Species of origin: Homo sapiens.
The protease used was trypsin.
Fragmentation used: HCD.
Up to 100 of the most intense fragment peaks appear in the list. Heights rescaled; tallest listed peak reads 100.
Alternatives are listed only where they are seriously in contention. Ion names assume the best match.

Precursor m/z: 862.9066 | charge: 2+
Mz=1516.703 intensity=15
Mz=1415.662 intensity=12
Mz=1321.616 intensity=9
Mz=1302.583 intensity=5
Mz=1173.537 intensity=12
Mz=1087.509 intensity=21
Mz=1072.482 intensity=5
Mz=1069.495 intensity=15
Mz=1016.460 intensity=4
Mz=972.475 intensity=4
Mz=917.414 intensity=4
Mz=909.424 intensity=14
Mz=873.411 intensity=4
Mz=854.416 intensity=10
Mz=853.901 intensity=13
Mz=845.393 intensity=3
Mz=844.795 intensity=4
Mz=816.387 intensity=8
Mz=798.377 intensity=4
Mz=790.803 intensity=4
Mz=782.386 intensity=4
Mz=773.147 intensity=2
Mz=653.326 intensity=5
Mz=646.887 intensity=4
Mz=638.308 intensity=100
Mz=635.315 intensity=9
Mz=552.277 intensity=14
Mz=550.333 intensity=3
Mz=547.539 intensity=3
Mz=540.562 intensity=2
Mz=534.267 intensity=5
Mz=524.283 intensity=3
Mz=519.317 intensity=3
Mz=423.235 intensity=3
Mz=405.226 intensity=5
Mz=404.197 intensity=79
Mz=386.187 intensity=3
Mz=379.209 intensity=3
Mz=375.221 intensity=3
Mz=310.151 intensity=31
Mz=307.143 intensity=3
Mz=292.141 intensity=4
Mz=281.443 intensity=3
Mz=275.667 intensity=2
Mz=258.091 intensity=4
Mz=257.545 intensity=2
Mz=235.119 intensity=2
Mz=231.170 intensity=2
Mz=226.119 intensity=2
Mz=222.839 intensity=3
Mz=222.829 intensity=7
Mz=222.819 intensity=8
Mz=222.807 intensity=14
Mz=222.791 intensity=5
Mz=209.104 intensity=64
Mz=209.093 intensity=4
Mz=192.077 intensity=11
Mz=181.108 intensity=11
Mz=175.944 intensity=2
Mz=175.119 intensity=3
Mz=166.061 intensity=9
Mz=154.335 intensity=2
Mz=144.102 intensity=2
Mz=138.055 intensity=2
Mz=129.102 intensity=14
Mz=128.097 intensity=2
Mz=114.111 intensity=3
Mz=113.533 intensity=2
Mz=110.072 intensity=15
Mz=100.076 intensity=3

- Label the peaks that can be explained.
  imm. H (110.072); y1-H2O (129.102); a2 (181.108); b2 (209.104); PH internal (235.119); PC[+57.0215] internal (258.091); b3-H2O (292.141); y2 (307.143); b3 (310.151); y3-H2O (386.187); y3 (404.197); b4-H2O (405.226); b4 (423.235); a5 (524.283); b5-H2O (534.267); b5 (552.277); b6-H2O (635.315); y5 (638.308); b6 (653.326); b7-H2O (798.377); b7 (816.387); precursor-H2O++ (853.901); b8 (873.411); y8 (909.424); b9 (972.475); b10-H2O (1069.495); y9 (1072.482); b10 (1087.509); y10 (1173.537); y11 (1302.583); b12 (1321.616); y12 (1415.662); y13 (1516.703)

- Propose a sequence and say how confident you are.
  AHTLETYGVDPHPC[+57.0215]K 99%

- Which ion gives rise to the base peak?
  The peak at m/z 638.308 is y5: the last 5 residues (PHPCK), charge 1+.